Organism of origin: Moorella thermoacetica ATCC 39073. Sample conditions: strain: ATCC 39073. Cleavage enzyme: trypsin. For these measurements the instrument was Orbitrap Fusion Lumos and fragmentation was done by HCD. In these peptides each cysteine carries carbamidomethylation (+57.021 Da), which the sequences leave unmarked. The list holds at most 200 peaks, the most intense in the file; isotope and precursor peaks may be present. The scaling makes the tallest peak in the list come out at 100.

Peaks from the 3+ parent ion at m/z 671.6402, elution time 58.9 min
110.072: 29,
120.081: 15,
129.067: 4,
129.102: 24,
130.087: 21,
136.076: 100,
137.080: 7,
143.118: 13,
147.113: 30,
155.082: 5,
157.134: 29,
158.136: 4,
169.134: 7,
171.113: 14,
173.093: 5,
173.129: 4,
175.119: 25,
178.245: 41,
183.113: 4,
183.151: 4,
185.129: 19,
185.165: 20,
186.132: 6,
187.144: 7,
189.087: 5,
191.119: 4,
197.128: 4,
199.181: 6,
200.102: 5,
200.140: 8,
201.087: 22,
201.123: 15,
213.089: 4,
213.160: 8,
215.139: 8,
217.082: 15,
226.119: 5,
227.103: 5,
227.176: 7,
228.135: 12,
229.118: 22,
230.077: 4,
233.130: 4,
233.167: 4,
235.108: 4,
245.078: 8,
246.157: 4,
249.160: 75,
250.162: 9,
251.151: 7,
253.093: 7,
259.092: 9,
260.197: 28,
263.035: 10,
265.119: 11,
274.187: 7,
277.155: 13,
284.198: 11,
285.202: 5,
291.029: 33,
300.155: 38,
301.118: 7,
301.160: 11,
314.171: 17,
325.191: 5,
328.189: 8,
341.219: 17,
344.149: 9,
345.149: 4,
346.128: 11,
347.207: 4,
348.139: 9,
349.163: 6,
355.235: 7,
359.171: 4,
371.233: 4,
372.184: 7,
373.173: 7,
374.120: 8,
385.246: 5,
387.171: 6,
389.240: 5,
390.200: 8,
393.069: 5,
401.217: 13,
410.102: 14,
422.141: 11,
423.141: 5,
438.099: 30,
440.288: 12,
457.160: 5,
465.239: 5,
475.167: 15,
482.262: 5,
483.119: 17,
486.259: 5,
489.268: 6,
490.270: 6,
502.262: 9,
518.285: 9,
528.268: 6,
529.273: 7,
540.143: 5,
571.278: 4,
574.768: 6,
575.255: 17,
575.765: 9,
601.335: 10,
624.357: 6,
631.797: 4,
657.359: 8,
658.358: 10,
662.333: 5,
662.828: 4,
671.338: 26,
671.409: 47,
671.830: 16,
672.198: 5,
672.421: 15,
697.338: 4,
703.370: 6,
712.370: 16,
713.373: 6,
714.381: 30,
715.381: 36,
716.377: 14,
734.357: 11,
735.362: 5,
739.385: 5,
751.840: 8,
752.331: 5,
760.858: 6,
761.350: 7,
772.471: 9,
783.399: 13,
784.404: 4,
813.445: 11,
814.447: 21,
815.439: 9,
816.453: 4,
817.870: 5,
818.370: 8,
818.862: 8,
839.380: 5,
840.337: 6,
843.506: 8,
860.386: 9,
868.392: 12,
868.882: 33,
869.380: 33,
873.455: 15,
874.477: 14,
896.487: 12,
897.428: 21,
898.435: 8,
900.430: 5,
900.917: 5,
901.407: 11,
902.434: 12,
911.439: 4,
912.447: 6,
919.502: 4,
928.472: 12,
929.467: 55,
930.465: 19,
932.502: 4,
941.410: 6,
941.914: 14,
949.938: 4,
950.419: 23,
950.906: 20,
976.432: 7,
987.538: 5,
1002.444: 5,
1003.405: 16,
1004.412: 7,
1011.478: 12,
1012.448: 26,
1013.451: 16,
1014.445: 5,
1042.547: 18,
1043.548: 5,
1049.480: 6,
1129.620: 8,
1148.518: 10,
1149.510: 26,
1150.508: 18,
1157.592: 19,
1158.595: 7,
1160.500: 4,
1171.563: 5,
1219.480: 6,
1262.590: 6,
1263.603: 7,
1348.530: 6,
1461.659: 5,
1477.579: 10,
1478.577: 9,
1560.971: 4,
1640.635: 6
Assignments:
ion	m/z
Imm-H	110.072
y1-H2O	129.102
y1-NH3	130.087
Imm-Y	136.076
Imm-Y M+1	137.080
y1	147.113
a2	249.160
a2 M+1	250.162
y2	260.197
b2	277.155
internal-TDE	346.128
y6-NH3²⁺	359.171
y3-H2O	371.233
internal-DEE	374.120
y3	389.240
internal-TDEE	475.167
y4	518.285
y9²⁺	575.255
y10²⁺	631.797
y6	734.357
y6 M+1	735.362
y12-H2O²⁺	751.840
y12-NH3²⁺	752.331
y13²⁺	818.370
y14²⁺	868.882
y14²⁺ M+1	869.380
y7	897.428
y7 M+1	898.435
y15-H2O²⁺	941.410
y15-NH3²⁺	941.914
y15²⁺	950.419
y8	1012.448
y8 M+1	1013.451
y9	1149.510
y9 M+1	1150.508
y10	1262.590
y10 M+1	1263.603
Proposed sequence: IYTDEELHN[Deamidated]YSEEELK
Probability correct: 98%
Modifications: deamidation on N9
Elemental formula: C88H129N19O35
Calculated mass: 2011.8898 Da
Matched intensity: 29%
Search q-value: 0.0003
Neutral mass: 2011.899 Da
Order not fixed by the main ion series: D4-E6, S11-E12